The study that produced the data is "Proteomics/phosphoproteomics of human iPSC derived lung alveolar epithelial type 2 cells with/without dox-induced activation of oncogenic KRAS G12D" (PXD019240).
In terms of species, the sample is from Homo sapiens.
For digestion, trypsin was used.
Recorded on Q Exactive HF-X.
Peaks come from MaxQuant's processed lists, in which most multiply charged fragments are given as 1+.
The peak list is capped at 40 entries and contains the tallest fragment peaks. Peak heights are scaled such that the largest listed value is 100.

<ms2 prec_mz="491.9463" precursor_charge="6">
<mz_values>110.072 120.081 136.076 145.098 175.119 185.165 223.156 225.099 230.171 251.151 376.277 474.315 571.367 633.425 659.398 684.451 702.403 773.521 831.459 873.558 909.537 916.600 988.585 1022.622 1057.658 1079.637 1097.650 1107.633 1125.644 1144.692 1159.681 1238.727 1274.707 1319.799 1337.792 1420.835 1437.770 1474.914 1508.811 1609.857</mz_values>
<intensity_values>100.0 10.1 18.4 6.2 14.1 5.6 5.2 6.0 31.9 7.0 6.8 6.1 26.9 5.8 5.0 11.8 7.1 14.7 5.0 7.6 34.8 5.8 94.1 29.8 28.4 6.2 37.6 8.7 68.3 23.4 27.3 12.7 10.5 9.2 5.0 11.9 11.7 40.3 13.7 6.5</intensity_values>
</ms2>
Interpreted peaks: y1 at 175.119 | y3 at 633.425 | y5 at 909.537 | y6 at 1022.622 | y7 at 1159.681 | y8 at 1274.707 | y9 at 1437.770 | y10 at 1508.811 | y11 at 1609.857 | b4 at 873.558 | b5 at 988.585 | b6 at 1125.644 | b7 at 1238.727 | b8 at 1337.792 | b6-H2O at 1107.633 | b9-H2O at 1420.835 | a6 at 1097.650 | internal HL-CO at 223.156 | internal HL at 251.151 | imm H at 110.072 | imm F at 120.081 | imm Y at 136.076 | intact tag at 230.171
Interpretation: [TMT6plex]-TANK[TMT6plex]DHLVTAYN[Deamidated]HLFETK[TMT6plex]R
Match probability: 0.99
PTMs: a TMT 6/10/11-plex tag on the N-terminus, a TMT 6/10/11-plex tag on K4, deamidation on N12 and a TMT 6/10/11-plex tag on K18
Precursor error: +0.3 ppm
From protein: Peptidyl-prolyl cis-trans isomerase FKBP3 (FKBP3, Q00688)
Position in protein: 53-71
Taxon: Homo sapiens
Order not fixed by the main ion series: T1-K4, F15-E16, T17-K18